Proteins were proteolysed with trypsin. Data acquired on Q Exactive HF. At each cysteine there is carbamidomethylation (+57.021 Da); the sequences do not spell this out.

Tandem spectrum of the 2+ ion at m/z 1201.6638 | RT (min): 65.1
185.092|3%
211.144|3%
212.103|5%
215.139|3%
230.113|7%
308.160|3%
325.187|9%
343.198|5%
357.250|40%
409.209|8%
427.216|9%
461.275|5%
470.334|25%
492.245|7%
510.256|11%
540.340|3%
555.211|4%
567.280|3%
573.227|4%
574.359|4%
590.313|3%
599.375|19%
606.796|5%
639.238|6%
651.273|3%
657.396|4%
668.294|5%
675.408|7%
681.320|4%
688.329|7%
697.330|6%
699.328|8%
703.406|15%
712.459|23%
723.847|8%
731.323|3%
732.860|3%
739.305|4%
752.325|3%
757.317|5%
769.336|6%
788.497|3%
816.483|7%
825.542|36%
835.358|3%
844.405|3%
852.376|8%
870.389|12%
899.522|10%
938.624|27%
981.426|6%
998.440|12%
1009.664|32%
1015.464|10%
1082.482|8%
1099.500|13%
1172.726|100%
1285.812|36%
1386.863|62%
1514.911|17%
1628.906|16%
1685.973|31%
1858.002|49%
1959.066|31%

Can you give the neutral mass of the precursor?
Evaluating 2 × (m/z − 1.00728) gives 2401.313 Da.

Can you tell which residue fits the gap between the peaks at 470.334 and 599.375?
The two peaks differ by 129.041; this matches glutamate (E), residue mass 129.043.

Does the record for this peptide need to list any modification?
No modification to report.

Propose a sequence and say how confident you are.
QTLTTGDGNQTIYALLLELPLK
Posterior probability: 0.99

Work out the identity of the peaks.
1172.73 -> y10, 1386.86 -> y12, 357.25 -> y3, 1285.81 -> y11, 825.54 -> y7, 1009.66 -> y9, 1685.97 -> y15, 1959.07 -> y18, 938.62 -> y8, 470.33 -> y4, 712.46 -> y6, 599.38 -> y5, 1514.91 -> y13, 1099.50 -> b11-H2O, 998.44 -> b10-H2O, 870.39 -> b9-H2O, 427.22 -> b4-NH3, 325.19 -> b3-H2O, 699.33 -> b7-H2O, 230.11 -> b2, 343.20 -> b3, 461.28 -> internal IYAL, 212.10 -> b2-H2O, 215.14 -> internal TL, 211.14 -> internal LP

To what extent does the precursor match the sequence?
Calculated m/z 1201.6625 implies an error of +1.1 ppm.

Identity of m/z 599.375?
At m/z 599.375: y5, corresponding to the last 5 residues (ELPLK), charge 1+.

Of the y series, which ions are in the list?
y3, y4, y5, y6, y7, y8, y9, y10, y11, y12, y13, y15 and y18.

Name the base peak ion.
m/z 1172.726 corresponds to y10, i.e. the last 10 residues (YALLLELPLK), charge 1+.